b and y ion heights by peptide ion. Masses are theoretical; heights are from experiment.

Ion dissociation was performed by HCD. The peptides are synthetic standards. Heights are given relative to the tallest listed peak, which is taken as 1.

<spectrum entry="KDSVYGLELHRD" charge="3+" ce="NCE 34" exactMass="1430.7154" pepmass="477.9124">
<MZ>214.106 244.129 270.648 290.146 297.150 325.661 331.161 335.169 391.711 420.222 427.205 430.230 501.754 540.289 551.288 593.293 594.804 650.314 652.318 669.331 763.398 782.416 839.437 892.441 1002.500</MZ>
<h>0.23 0.17 0.22 0.28 0.02 0.02 0.03 0.08 0.09 0.14 0.84 0.22 0.30 1.00 0.03 0.05 0.07 0.46 0.19 0.97 0.17 0.17 0.65 0.09 0.36</h>
<assignment>"y3^2" "b2" "y4^2" "y2" "b5^2" "b6^2" "b3" "y5^2" "y6^2" "y7^2" "y3" "b4" "y8^2" "y4" "y9^2" "b5" "y10^2" "b6" "y11^2" "y5" "b7" "y6" "y7" "b8" "y8"</assignment>
</spectrum>

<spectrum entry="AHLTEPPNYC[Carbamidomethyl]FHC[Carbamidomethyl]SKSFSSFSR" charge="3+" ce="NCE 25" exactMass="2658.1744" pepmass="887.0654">
<MZ>209.103 322.187 423.235 552.278 814.343 817.384 1005.933 1032.511 1054.459 1118.981 1169.504 1192.542 1226.047</MZ>
<h>0.70 0.45 0.13 0.47 0.03 0.05 0.04 0.05 1.00 0.10 0.34 0.03 0.32</h>
<assignment>"b2" "b3" "b4" "b5" "b13^2" "y7" "y16^2" "y9" "y17^2" "y18^2" "y19^2" "y10" "y20^2"</assignment>
</spectrum>

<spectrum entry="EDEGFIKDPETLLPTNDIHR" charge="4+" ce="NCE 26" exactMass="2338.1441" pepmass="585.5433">
<MZ>156.593 175.119 245.077 270.648 284.816 312.178 322.510 327.670 360.205 374.119 378.193 393.888 425.262 426.720 431.141 469.253 483.262 507.595 539.804 540.289 550.293 578.209 580.759 587.988 590.328 637.011 654.332 654.849 656.018 687.825 691.293 699.032 703.375 737.374 744.367 755.379 760.889 824.936 852.432 934.415 965.516 1160.511 1261.558 1374.642</MZ>
<h>0.01 0.03 0.06 0.01 0.02 0.05 0.02 0.01 0.01 0.02 0.02 0.01 0.04 1.00 0.01 0.07 0.28 0.01 0.05 0.06 0.05 0.02 0.02 0.08 0.11 0.01 0.09 0.01 0.04 0.02 0.01 0.02 0.05 0.02 0.01 0.08 0.03 0.01 0.49 0.03 0.03 0.01 0.01 0.01</h>
<assignment>"y2^2" "y1" "b2" "y4^2" "y7^3" "y2" "y8^3" "y5^2" "y9^3" "b3" "y6^2" "y10^3" "y3" "y7^2" "b4" "y12^3" "y8^2" "y13^3" "y9^2" "y4" "y14^3" "b5" "b10^2" "y15^3" "y10^2" "y16^3" "y5" "y11^2" "y17^3" "b12^2" "b6" "y18^3" "y12^2" "y19^3" "b13^2" "y6" "y13^2" "y14^2" "y7" "b8" "y8" "b10" "b11" "b12"</assignment>
</spectrum>

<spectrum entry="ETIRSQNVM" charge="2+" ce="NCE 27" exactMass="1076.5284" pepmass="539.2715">
<MZ>150.058 231.098 249.127 358.190 415.212 464.746 500.283 587.315 715.373 734.361 829.416 847.445 928.485 948.493</MZ>
<h>0.34 0.06 0.13 0.02 0.28 0.12 0.04 0.03 0.20 0.07 1.00 0.08 0.40 0.04</h>
<assignment>"y1" "b2" "y2" "b6^2" "b7^2" "b8^2" "b4" "b5" "b6" "y6" "b7" "y7" "b8" "y8"</assignment>
</spectrum>

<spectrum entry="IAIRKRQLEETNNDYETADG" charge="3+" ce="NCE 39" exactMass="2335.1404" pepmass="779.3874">
<MZ>185.128 191.066 262.103 369.758 454.314 490.330 554.851 582.409 619.372 669.896 726.918 738.510 783.939 841.453 922.984 987.506</MZ>
<h>0.06 0.20 0.02 0.01 0.05 0.02 0.09 0.02 0.10 0.05 0.20 0.01 0.15 1.00 0.08 0.09</h>
<assignment>"b2" "y2" "y3" "b6^2" "b4" "b8^2" "b9^2" "b5" "b10^2" "b11^2" "b12^2" "b6" "b13^2" "b14^2" "b15^2" "b16^2"</assignment>
</spectrum>

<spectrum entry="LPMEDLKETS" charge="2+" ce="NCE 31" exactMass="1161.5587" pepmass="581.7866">
<MZ>104.052 106.050 207.098 211.144 336.140 342.185 464.235 471.227 476.718 478.742 525.245 529.265 577.319 586.254 692.346 699.338 821.389 827.433 952.429 956.476 1049.482 1057.523</MZ>
<h>0.03 0.04 0.12 0.13 0.02 0.01 0.11 0.03 0.02 0.01 1.00 0.04 0.08 0.11 0.10 0.04 0.20 0.03 0.23 0.04 0.10 0.01</h>
<assignment>"imm. M" "y1" "y2" "b2" "y3" "b3" "y4" "b4" "y8^2" "b8^2" "y9^2" "b9^2" "y5" "b5" "y6" "b6" "y7" "b7" "y8" "b8" "y9" "b9"</assignment>
</spectrum>

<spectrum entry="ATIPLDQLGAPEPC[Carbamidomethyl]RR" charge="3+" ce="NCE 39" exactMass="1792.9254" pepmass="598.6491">
<MZ>173.092 175.119 294.655 407.703 471.732 528.274 588.303 592.304 649.817 706.359 717.346 754.886 811.428 814.399 942.457</MZ>
<h>0.28 0.99 0.09 0.06 0.17 0.16 0.14 0.56 0.49 0.38 0.07 1.00 0.08 0.08 0.08</h>
<assignment>"b2" "y1" "y4^2" "y6^2" "y8^2" "y9^2" "y4" "y10^2" "y11^2" "y12^2" "y5" "y13^2" "y14^2" "y6" "y8"</assignment>
</spectrum>

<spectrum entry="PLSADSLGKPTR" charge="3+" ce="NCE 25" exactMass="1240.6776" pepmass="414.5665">
<MZ>175.119 187.113 211.144 251.161 276.167 279.672 298.176 336.214 369.213 373.219 379.730 435.240 437.243 472.762 484.240 501.314 516.278 534.290 558.336 571.272 572.820 671.420 684.356 741.378 758.452 873.479 944.516 1031.548</MZ>
<h>0.02 0.02 0.17 0.01 0.01 0.04 0.02 0.02 0.01 0.29 0.18 0.01 0.07 0.09 0.05 0.03 1.00 0.01 0.15 0.03 0.39 0.02 0.01 0.01 0.02 0.02 0.01 0.01</h>
<assignment>"y1" "y3^2" "b2" "y4^2" "y2" "y5^2" "b3" "y6^2" "b4" "y3" "y7^2" "b9^2" "y8^2" "y9^2" "b5" "y4" "y10^2" "b11^2" "y5" "b6" "y11^2" "y6" "b7" "b8" "y7" "y8" "y9" "y10"</assignment>
</spectrum>

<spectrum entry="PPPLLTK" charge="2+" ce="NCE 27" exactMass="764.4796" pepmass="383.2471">
<MZ>147.113 195.113 248.160 286.194 334.721 361.245 405.250 474.329 518.334 571.381 619.381 668.434</MZ>
<h>0.23 0.10 0.08 0.07 1.00 0.06 0.05 0.03 0.10 0.50 0.05 0.75</h>
<assignment>"y1" "b2" "y2" "y5^2" "y6^2" "y3" "b4" "y4" "b5" "y5" "b6" "y6"</assignment>
</spectrum>

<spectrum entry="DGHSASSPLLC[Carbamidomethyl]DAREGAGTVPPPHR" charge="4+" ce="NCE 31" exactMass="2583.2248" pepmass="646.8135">
<MZ>175.119 205.119 253.645 302.172 310.115 351.706 370.154 397.147 409.231 426.696 468.184 483.238 506.283 551.914 555.216 563.253 603.336 642.248 648.335 672.860 702.405 730.374 734.336 798.857 810.389 852.385 862.886 866.931 891.397 923.473 941.921 965.469 991.455 1240.526</MZ>
<h>0.06 0.02 0.14 0.71 0.06 0.01 0.05 0.05 0.11 0.01 0.04 0.04 0.25 0.01 0.04 0.01 1.00 0.09 0.13 0.01 0.02 0.13 0.03 0.02 0.09 0.15 0.05 0.06 0.11 0.01 0.21 0.05 0.07 0.02</h>
<assignment>"y1" "y3^2" "y4^2" "y5^2" "b3" "y6^2" "b8^2" "b4" "y3" "b9^2" "b5" "b10^2" "y4" "b16^3" "b6" "b11^2" "y5" "b7" "y18^3" "y13^2" "y6" "y14^2" "b14^2" "b15^2" "y15^2" "b9" "b17^2" "y16^2" "b18^2" "y17^2" "b19^2" "b10" "b20^2" "b12"</assignment>
</spectrum>

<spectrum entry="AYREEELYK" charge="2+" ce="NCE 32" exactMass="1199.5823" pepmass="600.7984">
<MZ>147.113 235.108 310.176 325.151 389.672 391.209 423.260 446.214 483.748 520.251 527.746 552.303 565.280 649.294 681.345 778.337 810.388 891.421 966.489 1054.484 1129.552</MZ>
<h>0.90 0.04 0.74 0.01 0.10 0.07 0.13 0.04 0.01 0.04 0.01 0.05 0.02 0.17 0.02 1.00 0.04 0.92 0.01 0.43 0.01</h>
<assignment>"y1" "b2" "y2" "b5^2" "b6^2" "b3" "y3" "b7^2" "y7^2" "b4" "b8^2" "y4" "y8^2" "b5" "y5" "b6" "y6" "b7" "y7" "b8" "y8"</assignment>
</spectrum>